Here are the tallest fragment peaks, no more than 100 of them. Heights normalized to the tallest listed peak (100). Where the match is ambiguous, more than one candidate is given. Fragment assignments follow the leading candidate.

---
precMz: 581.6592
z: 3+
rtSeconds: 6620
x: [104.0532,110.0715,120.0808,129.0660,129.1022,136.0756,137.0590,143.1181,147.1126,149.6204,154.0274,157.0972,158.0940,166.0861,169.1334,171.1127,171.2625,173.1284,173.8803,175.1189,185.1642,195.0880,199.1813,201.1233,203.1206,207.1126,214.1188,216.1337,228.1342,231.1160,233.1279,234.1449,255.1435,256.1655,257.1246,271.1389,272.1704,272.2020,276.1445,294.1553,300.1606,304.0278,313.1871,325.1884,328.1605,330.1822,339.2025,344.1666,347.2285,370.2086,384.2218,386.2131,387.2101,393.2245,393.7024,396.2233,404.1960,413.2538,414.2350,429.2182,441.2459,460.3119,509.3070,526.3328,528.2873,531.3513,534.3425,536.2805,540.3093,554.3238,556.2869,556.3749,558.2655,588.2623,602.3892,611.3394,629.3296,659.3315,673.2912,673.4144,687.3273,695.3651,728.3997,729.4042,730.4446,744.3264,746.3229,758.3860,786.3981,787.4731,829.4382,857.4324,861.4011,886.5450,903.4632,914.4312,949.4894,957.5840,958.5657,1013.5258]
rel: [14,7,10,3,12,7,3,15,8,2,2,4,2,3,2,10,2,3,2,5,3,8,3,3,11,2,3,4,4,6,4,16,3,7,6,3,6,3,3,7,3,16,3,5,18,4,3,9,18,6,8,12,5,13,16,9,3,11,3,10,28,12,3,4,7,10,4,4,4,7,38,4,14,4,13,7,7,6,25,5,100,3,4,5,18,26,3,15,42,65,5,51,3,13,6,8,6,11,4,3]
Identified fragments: y(1)+ +K 147.11, y(2)+ +S 234.14, y(3)+ +I 347.23, y(4)+ +L 460.31, y(5)+ +A 531.35, y(6)+ +A 602.39, y(7)+ +A 673.41, y(8)+ +G 730.44, y(9)+ +G 787.47, y(10)+ +V 886.55, y(11)+ +A 957.58, b(2)+ +HG 195.09, b(3)+ +V 294.16, b(4)+ +V 393.22, b(5)+ +Y 556.29, b(6)+ +M 687.33, b(6)++ 344.17, b(7)+ +V 786.40, b(7)++ 393.70, b(8)+ +A 857.43, b(8)++ 429.22, b(10)+ +VG 1013.53, y(1)-H2O+ 129.10, y(2)-H2O+ 216.13, b(3)-H2O+ 276.14, a(6)+ 659.33, a(8)+ 829.44, internal-GA 129.07, internal-VA-CO 143.12, internal-GV 157.10, internal-VA 171.11, internal-IS-CO 173.13, internal-IS 201.12, internal-MV-CO 203.12, internal-VGG 214.12, internal-AVG 228.13, internal-MV 231.12, internal-GVV 256.17, internal-GGAA 257.12, internal-GAAA 271.14, imm(M) 104.05, imm(H) 110.07, imm(Y) 136.08
Interpretation: HGVVYMVAVGGAAALISK
Reliability: 0.99
Modifications: none
Formula: C79H131N21O21S
Theoretical neutral mass: 1741.9549 Da
Error: +0.5 ppm
Explained intensity: 63%
Bonds covered: 16 of 17
Protein: Fumarate hydratase (HCBAA847_0870, A0AAI8MM29)
Observed mass: 1741.956 Da
Order not fixed by the main ion series: H1-G2

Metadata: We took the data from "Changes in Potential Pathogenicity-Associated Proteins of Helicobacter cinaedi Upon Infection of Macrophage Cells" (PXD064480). Sample source (organism): Helicobacter cinaedi CCUG 18818 = ATCC BAA-847. Digestion protease: trypsin. Measured on Q Exactive HF.